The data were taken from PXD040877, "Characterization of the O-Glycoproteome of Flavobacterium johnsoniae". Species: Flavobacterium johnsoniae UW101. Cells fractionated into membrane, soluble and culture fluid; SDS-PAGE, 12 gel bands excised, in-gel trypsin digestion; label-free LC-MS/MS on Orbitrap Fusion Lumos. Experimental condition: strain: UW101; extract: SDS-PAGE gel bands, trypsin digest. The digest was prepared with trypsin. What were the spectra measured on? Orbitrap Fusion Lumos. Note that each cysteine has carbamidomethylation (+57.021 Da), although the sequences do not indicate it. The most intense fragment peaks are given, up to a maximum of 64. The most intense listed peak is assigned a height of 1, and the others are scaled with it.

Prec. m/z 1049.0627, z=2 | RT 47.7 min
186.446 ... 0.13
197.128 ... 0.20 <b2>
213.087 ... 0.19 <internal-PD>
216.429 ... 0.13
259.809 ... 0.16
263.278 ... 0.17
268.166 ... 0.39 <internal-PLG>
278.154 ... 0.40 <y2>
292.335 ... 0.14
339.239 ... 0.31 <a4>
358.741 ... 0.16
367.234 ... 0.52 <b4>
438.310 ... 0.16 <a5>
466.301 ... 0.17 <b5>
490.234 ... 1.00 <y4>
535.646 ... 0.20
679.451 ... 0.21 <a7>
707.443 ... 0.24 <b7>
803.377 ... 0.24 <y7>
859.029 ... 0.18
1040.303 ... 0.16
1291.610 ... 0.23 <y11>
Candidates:
#1 VPLGVQLVNNFINAQPDMK - probable
PTMs: none; Elemental formula: C94H153N25O27S; Theoretical neutral mass: 2096.1088 Da; Error: +1.0 ppm; Matched intensity: 75%; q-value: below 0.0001; From protein: Uncharacterized protein (Fjoh_2059, A5FI83); Residues: 2192-2210; Precursor neutral mass: 2096.111 Da; Order taken from the database: V1-P2, L3-G4, Q6-L7, N9-I12, N13-Q15, P16-D17, M18-K19